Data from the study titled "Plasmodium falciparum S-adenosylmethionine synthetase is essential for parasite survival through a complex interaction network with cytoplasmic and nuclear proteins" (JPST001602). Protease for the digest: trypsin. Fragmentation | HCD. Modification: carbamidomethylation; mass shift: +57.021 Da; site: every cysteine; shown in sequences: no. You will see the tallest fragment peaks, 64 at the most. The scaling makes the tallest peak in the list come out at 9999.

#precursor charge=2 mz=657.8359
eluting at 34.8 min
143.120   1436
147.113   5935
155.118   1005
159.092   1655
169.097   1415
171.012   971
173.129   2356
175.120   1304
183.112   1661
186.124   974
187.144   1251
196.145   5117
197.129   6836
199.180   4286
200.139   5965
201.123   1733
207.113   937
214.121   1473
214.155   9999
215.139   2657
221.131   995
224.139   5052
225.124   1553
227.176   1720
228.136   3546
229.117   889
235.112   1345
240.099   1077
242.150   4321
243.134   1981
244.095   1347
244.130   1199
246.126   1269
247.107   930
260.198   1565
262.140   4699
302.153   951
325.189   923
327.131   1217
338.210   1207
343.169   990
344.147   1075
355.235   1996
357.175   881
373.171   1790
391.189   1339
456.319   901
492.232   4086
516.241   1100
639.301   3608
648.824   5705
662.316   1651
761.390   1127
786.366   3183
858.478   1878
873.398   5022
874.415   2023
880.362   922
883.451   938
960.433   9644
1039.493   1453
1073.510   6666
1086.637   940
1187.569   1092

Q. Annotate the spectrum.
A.
147.113 → y1
173.129 → LS-28 internal
183.112 → LS-18 internal
199.180 → LL-28 internal
201.123 → LS internal
214.155 → a2
224.139 → b2-18
225.124 → b2-17
227.176 → LL internal
242.150 → b2
244.130 → y2-18
262.140 → y2
338.210 → b3-17
355.235 → b3
373.171 → y3-18
391.189 → y3
492.232 → y4
639.301 → y5
648.824 → p-18^2
786.366 → y6
873.398 → y7
960.433 → y8
1073.510 → y9

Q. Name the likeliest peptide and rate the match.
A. QLLSSFFTEDK - 0.99